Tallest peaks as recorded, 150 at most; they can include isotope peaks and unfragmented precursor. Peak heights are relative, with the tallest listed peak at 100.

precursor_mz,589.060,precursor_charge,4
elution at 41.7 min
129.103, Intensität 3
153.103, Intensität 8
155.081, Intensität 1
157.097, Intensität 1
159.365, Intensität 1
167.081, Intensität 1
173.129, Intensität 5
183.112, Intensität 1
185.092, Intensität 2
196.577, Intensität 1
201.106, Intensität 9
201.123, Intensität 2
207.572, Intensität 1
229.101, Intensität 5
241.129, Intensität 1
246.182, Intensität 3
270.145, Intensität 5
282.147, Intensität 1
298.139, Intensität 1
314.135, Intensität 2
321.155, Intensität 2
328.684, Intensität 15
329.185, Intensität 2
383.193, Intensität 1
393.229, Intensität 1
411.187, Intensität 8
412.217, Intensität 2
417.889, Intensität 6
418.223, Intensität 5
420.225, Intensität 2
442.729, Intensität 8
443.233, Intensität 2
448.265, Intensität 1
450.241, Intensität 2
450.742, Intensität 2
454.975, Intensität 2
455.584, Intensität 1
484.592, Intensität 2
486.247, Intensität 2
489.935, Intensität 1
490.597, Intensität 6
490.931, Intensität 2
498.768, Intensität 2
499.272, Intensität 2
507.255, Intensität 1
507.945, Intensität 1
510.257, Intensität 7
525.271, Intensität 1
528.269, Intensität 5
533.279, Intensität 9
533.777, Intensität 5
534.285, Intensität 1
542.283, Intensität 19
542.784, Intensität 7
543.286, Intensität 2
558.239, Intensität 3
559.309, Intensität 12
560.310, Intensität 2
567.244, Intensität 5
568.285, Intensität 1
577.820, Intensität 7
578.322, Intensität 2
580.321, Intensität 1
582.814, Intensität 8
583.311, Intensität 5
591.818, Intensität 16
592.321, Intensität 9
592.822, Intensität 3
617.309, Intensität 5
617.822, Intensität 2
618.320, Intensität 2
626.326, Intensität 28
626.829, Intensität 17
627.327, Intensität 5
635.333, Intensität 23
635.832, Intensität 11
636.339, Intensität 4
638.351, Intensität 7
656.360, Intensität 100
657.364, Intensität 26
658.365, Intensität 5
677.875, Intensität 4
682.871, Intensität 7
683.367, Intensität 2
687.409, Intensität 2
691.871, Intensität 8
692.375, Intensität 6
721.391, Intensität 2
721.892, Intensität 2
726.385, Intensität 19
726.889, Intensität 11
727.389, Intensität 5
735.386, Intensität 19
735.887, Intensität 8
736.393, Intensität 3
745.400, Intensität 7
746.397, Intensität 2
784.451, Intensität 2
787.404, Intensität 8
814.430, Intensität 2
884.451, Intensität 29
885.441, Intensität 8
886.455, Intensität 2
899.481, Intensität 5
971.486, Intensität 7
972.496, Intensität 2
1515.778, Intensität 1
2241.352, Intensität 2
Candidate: KYRPEAPGPSVSLSPMPPSEVK
Confidence: high, 99%
Other possibilities: none close
Modified residues: none
Protein's organism: Homo sapiens
Precursor neutral mass: 2352.211 Da
Order not shown by the fragments: K1-R3, P4-A6, P7-G8, P18-E20, V21-K22
Fragment matches: 129.103 [y1-H2O], 155.081 [int. PG], 157.097 [int. PS-CO], 167.081 [int. PS-H2O], 173.129 [int. SL-CO], 183.112 [int. SL-H2O], 185.092 [int. PS], 201.106 [int. PM-CO], 201.123 [int. SL], 229.101 [int. PM], 246.182 [y2], 282.147 [int. PPS], 298.139 [int. PEA], 314.135 [int. PSE], 328.684 [y6++], 329.185 [y6++ M+1], 411.187 [int. PPSE], 442.729 [y8++], 443.233 [y8++ M+1], 448.265 [b3], 450.241 [b8++], 450.742 [b8++ M+1], 486.247 [y9++], 490.597 [b14+++], 490.931 [b14+++ M+1], 498.768 [b9++], 499.272 [b9++ M+1], 510.257 [int. PPSEV], 525.271 [int. PGPSVS], 533.279 [b10-H2O++], 533.777 [b10-H2O++ M+1], 542.283 [b10++], 542.784 [b10++ M+1], 543.286 [b10++ M+2], 559.309 [y5], 560.310 [y5 M+1], 582.814 [b11-H2O++], 583.311 [b11-H2O++ M+1], 591.818 [b11++], 592.321 [b11++ M+1], 592.822 [b11++ M+2], 626.326 [b12-H2O++], 626.829 [b12-H2O++ M+1], 627.327 [b12-H2O++ M+2], 635.333 [b12++], 635.832 [b12++ M+1], 636.339 [b12++ M+2], 638.351 [y6-H2O], 656.360 [y6], 657.364 [y6 M+1], 658.365 [y6 M+2], 682.871 [b13-H2O++], 683.367 [b13-H2O++ M+1], 691.871 [b13++], 692.375 [b13++ M+1], 726.385 [b14-H2O++], 726.889 [b14-H2O++ M+1], 727.389 [b14-H2O++ M+2], 735.386 [b14++], 735.887 [b14++ M+1], 736.393 [b14++ M+2], 745.400 [b6], 746.397 [b6 M+1], 787.404 [y7], 884.451 [y8], 899.481 [b8], 971.486 [y9], 972.496 [y9 M+1]

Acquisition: The sample was obtained from Homo sapiens. Digest: trypsin. Fragmentation by HCD.